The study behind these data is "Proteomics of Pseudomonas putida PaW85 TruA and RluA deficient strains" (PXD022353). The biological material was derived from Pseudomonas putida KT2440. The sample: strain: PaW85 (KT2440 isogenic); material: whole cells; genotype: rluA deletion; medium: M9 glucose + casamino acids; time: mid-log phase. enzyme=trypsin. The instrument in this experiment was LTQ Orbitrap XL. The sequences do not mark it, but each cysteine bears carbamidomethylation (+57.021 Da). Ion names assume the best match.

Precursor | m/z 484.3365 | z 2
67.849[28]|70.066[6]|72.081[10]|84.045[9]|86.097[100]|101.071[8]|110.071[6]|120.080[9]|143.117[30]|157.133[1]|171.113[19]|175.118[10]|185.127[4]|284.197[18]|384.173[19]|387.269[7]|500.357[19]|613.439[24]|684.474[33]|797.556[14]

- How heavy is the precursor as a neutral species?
  Taking the proton mass 1.00728 off the m/z and then multiplying by 2 gives 966.658 Da.

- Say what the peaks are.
  175.12 = y1, 387.27 = y3, 500.36 = y4, 613.44 = y5, 684.47 = y6, 797.56 = y7, 171.11 = b2, 284.20 = b3, 143.12 = a2, 157.13 = internal LA-28, 185.13 = internal LA, 72.08 = V immonium, 86.10 = L/I immonium

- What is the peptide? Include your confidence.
  #1 GLLALLLVR (99%)